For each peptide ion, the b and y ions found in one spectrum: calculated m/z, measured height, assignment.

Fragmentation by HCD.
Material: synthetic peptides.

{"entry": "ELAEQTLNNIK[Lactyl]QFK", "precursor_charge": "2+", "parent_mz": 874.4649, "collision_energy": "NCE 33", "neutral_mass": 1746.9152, "peaks": {"147.113": [20, "y1"],"243.134": [58, "b2"],"294.181": [41, "y2"],"314.171": [27, "b3"],"422.240": [41, "y3"],"443.214": [14, "b4"],"482.267": [1, "y7 2+"],"538.809": [1, "y8 2+"],"571.272": [6, "b5"],"589.332": [1, "y9 2+"],"622.356": [100, "y4"],"672.320": [6, "b6"],"735.440": [27, "y5"],"785.404": [1, "b7"],"849.483": [46, "y6"],"963.526": [99, "y7"],"1013.490": [4, "b9"],"1076.610": [72, "y8"],"1126.574": [4, "b10"],"1177.658": [93, "y9"],"1305.716": [33, "y10"],"1434.759": [23, "y11"],"1505.796": [15, "y12"]}}

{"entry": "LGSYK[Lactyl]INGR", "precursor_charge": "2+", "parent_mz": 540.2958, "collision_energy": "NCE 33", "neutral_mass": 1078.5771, "peaks": {"171.113": [34, "b2"],"175.119": [38, "y1"],"232.140": [13, "y2"],"258.145": [19, "b3"],"330.195": [6, "y5 2+"],"346.183": [42, "y3"],"411.727": [17, "y6 2+"],"455.243": [3, "y7 2+"],"459.267": [100, "y4"],"621.324": [5, "b5"],"659.383": [97, "y5"],"822.447": [41, "y6"],"909.479": [46, "y7"],"966.500": [97, "y8"]}}

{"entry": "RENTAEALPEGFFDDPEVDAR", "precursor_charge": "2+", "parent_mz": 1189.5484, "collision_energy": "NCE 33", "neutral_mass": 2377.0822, "peaks": {"175.119": [13, "y1"],"246.156": [69, "y2"],"460.251": [7, "y4"],"686.347": [100, "y6"],"801.374": [10, "y7"],"885.442": [9, "b8"],"1111.538": [5, "b10"],"1267.559": [6, "y11"],"1577.723": [7, "b14"],"1692.750": [13, "b15"]}}

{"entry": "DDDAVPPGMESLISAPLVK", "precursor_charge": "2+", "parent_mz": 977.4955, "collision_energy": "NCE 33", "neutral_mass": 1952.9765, "peaks": {"147.113": [67, "y1"],"231.061": [34, "b2"],"246.181": [31, "y2"],"346.088": [100, "b3"],"417.125": [76, "b4"],"456.318": [61, "y4"],"516.194": [24, "b5"],"719.902": [49, "y14 2+"]}}

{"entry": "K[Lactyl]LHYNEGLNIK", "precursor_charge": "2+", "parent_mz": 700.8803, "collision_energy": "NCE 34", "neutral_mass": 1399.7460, "peaks": {"147.113": [72, "y1"],"260.197": [36, "y2"],"314.207": [19, "b2"],"374.240": [31, "y3"],"429.211": [5, "b6 2+"],"451.266": [79, "b3"],"457.722": [14, "b7 2+"],"487.324": [6, "y4"],"544.280": [100, "y9 2+"],"544.345": [17, "y5"],"571.285": [8, "b9 2+"],"600.822": [12, "y10 2+"],"614.330": [20, "b4"],"673.388": [11, "y6"],"728.373": [16, "b5"],"787.431": [38, "y7"],"857.415": [21, "b6"],"914.437": [53, "b7"],"950.494": [76, "y8"],"1027.521": [49, "b8"],"1087.553": [45, "y9"],"1141.564": [82, "b9"],"1200.637": [8, "y10"],"1254.648": [12, "b10"]}}

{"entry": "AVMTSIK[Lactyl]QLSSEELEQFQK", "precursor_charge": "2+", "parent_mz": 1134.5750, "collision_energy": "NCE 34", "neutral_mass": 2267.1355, "peaks": {"147.113": [29, "y1"],"171.113": [52, "b2"],"275.171": [16, "y2"],"302.153": [39, "b3"],"403.201": [25, "b4"],"422.240": [59, "y3"],"490.233": [27, "b5"],"550.298": [63, "y4"],"679.341": [66, "y5"],"792.425": [37, "y6"],"921.468": [35, "y7"],"1137.542": [45, "y9"],"1224.574": [100, "y10"],"1337.658": [54, "y11"],"1465.717": [39, "y12"],"1665.833": [76, "y13"]}}